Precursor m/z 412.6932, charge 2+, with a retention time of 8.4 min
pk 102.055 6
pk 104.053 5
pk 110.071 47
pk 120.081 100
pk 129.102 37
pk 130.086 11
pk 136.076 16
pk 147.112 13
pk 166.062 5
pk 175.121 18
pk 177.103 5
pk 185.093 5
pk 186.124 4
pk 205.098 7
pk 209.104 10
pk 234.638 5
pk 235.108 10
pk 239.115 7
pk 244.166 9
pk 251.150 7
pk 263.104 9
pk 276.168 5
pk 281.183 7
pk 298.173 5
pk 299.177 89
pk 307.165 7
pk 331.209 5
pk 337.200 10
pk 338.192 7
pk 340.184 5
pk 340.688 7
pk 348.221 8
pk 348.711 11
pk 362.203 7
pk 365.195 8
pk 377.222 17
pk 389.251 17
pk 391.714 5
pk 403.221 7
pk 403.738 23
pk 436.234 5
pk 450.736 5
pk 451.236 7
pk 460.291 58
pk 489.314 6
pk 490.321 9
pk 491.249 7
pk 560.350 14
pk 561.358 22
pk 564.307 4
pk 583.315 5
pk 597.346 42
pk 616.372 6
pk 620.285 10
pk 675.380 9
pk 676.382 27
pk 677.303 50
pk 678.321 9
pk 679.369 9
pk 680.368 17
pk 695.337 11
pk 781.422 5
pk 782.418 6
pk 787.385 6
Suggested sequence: FGEESQK (very high, 98%)
Mods: none
Chemical formula: C35H53N9O14
Monoisotopic mass: 823.3712 Da
Matched intensity: 27%
Cleavages seen: 5 of 6
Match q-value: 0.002
Protein: Butyryl-CoA dehydrogenase (Celly_2543, F0RIL6)
Protein positions: 524-530
Organism: Cellulophaga lytica
Measured neutral mass: 823.372 Da
Order not fixed by the main ion series: S5-Q6
Peak annotations:
pk 102.055 6 "imm. E"
pk 104.053 5 "unassigned"
pk 110.071 47 "unassigned"
pk 120.081 100 "imm. F"
pk 129.102 37 "y1-H2O"
pk 130.086 11 "y1-NH3"
pk 136.076 16 "unassigned"
pk 147.112 13 "y1"
pk 166.062 5 "unassigned"
pk 175.121 18 "unassigned"
pk 177.103 5 "a2"
pk 185.093 5 "unassigned"
pk 186.124 4 "unassigned"
pk 205.098 7 "b2"
pk 209.104 10 "unassigned"
pk 234.638 5 "unassigned"
pk 235.108 10 "unassigned"
pk 239.115 7 "unassigned"
pk 244.166 9 "unassigned"
pk 251.150 7 "unassigned"
pk 263.104 9 "unassigned"
pk 276.168 5 "unassigned"
pk 281.183 7 "unassigned"
pk 298.173 5 "unassigned"
pk 299.177 89 "unassigned"
pk 307.165 7 "unassigned"
pk 331.209 5 "unassigned"
pk 337.200 10 "unassigned"
pk 338.192 7 "unassigned"
pk 340.184 5 "unassigned"
pk 340.688 7 "unassigned"
pk 348.221 8 "unassigned"
pk 348.711 11 "unassigned"
pk 362.203 7 "y3"
pk 365.195 8 "unassigned"
pk 377.222 17 "unassigned"
pk 389.251 17 "unassigned"
pk 391.714 5 "unassigned"
pk 403.221 7 "unassigned"
pk 403.738 23 "unassigned"
pk 436.234 5 "unassigned"
pk 450.736 5 "unassigned"
pk 451.236 7 "unassigned"
pk 460.291 58 "unassigned"
pk 489.314 6 "unassigned"
pk 490.321 9 "unassigned"
pk 491.249 7 "y4"
pk 560.350 14 "unassigned"
pk 561.358 22 "unassigned"
pk 564.307 4 "unassigned"
pk 583.315 5 "unassigned"
pk 597.346 42 "unassigned"
pk 616.372 6 "unassigned"
pk 620.285 10 "y5"
pk 675.380 9 "unassigned"
pk 676.382 27 "unassigned"
pk 677.303 50 "y6"
pk 678.321 9 "unassigned"
pk 679.369 9 "unassigned"
pk 680.368 17 "unassigned"
pk 695.337 11 "unassigned"
pk 781.422 5 "unassigned"
pk 782.418 6 "unassigned"
pk 787.385 6 "unassigned"

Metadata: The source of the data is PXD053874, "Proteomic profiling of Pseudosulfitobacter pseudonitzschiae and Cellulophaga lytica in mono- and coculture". The study's record names Cellulophaga lytica and Pseudosulfitobacter pseudonitzschiae. The sample: material: cells from agar colonies; medium: RMAR agar (1.2% agar). Digestion enzyme: trypsin. Data were collected with HCD fragmentation on Orbitrap Exploris 480.